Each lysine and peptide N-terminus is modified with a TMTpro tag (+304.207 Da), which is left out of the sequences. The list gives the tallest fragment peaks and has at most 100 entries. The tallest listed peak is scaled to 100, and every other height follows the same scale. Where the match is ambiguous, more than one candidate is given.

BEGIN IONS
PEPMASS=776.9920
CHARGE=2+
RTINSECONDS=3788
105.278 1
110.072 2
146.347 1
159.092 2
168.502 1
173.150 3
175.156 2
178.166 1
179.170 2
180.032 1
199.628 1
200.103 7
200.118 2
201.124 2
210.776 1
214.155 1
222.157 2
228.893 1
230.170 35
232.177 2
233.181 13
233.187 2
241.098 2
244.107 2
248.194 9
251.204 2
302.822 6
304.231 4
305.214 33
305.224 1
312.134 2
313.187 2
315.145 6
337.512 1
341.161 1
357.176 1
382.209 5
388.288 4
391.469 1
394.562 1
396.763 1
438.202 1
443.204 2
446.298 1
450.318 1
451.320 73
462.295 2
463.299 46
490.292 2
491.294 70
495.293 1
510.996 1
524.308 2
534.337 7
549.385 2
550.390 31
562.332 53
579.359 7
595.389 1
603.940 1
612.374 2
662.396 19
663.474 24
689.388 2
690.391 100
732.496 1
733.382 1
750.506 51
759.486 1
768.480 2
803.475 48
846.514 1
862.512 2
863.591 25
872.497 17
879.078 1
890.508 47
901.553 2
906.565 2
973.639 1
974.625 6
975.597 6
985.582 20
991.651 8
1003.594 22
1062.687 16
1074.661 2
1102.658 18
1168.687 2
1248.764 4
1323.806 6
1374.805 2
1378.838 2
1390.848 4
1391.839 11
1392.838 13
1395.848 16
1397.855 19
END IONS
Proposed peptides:
  WAQISLVK [0.99]
Formula: C61[13C]14H123N13[15N]4O17 | Precursor error: +3.9 ppm | Matched intensity: 76% | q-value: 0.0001 | Taxon: Mus musculus | Observed mass: 1551.969 Da
Ion assignments:
690.391,b3
451.320,y1
491.294,b1
562.332,b2
750.506,y4
803.475,b4
890.508,b5
463.299,a1
305.214,tag ion
550.390,y2
863.591,y5
663.474,y3
1003.594,b6
985.582,b6-18
662.396,a3
1102.658,b7
872.497,b5-18
1062.687,y7
991.651,y6
200.103,AQ internal
534.337,a2
975.597,a6
974.625,y6-17
159.092,Imm-W
313.187,AQI internal
862.512,a5
1074.661,a7
768.480,p-17^2
201.124,IS internal
732.496,y4-18
973.639,y6-18

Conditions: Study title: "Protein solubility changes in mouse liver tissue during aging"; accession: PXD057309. The material is from Mus musculus. Sample conditions: run type: fraction series; material: liver; fraction: 15. Digestion protease: trypsin. Fragment spectra were generated by HCD and measured on Orbitrap Exploris 480.